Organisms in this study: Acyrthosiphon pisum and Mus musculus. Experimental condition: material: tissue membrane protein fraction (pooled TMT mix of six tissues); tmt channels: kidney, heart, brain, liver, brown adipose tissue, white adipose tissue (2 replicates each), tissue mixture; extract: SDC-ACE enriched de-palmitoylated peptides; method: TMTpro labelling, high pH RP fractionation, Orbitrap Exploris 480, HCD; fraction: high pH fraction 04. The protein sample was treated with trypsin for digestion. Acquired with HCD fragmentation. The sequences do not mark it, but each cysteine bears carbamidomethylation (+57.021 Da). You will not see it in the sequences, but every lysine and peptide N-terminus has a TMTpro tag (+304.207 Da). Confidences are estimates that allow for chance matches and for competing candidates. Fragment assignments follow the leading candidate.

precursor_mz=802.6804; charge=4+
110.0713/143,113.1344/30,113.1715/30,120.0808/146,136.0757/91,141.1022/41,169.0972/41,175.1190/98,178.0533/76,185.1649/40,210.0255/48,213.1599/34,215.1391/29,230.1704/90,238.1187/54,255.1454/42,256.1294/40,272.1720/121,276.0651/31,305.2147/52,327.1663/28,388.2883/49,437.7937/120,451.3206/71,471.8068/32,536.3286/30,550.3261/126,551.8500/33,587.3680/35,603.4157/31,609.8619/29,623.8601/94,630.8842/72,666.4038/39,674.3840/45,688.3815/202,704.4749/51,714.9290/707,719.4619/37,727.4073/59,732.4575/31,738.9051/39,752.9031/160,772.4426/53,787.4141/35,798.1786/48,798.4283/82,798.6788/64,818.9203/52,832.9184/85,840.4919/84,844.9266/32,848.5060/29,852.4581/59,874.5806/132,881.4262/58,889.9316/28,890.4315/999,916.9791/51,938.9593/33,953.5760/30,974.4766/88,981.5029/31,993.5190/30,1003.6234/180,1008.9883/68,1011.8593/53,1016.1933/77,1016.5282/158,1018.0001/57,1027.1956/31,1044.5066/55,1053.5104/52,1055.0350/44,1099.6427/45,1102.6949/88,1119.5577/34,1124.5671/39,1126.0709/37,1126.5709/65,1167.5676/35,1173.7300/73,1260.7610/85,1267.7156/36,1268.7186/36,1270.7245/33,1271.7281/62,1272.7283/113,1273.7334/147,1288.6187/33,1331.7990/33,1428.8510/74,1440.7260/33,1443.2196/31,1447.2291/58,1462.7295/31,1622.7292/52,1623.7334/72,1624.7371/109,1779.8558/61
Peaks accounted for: 175.1190 y1 +R; 272.1720 y2 +P; 704.4749 y3 +K; 874.5806 y5 +GI; 437.7937 y5++; 1003.6234 y6 +E; 1102.6949 y7 +V; 551.8500 y7++; 1173.7300 y8 +A; 587.3680 y8++; 1260.7610 y9 +S; 630.8842 y9++; 1331.7990 y10 +A; 666.4038 y10++; 1428.8510 y11 +P; 714.9290 y11++; 772.4426 y12++ +D; 852.4581 y13++ +C; 916.9791 y14++ +E; 981.5029 y15++ +E; 1055.0350 y16++ +F; 1119.5577 y17++ +E; 1099.6427 b7; 550.3261 b7++; 623.8601 b8++ +F; 688.3815 b9++ +E; 752.9031 b10++ +E; 832.9184 b11++ +C; 1779.8558 b12 +D; 890.4315 b12++; 938.9593 b13++ +P; 974.4766 b14++ +A; 1018.0001 b15++ +S; 1053.5104 b16++ +A; 1167.5676 b18++ +VE; 1011.8593 b22+++; 255.1454 y2-NH3; 727.4073 b4-NH3; 840.4919 b5-NH3; 953.5760 b6-NH3; 881.4262 b12-H2O++; 1008.9883 b15-H2O++; 1044.5066 b16-H2O++; 798.1786 p-H2O++++; 798.4283 p-NH3++++; 141.1022 int. PA-CO; 169.0972 int. PA; 238.1187 int. PAS-H2O; 256.1294 int. PAS; 276.0651 int. CD; 327.1663 int. PASA; 603.4157 int. GIK; 732.4575 int. EGIK; 120.0808 F immonium; 305.2147 cleaved tag; 798.6788 p-NH3++++ 13C
ID: ERPGLIEFEECDPASAVEGIKPR (confidence 0.98)
Elemental formula: C128[13C]14H229N33[15N]4O44S
Calculated monoisotopic mass: 3206.6891 Da
Precursor error: +1.1 ppm
Share of listed intensity explained: 69%
Backbone bonds with an ion: 16 of 22
Precursor neutral mass: 3206.692 Da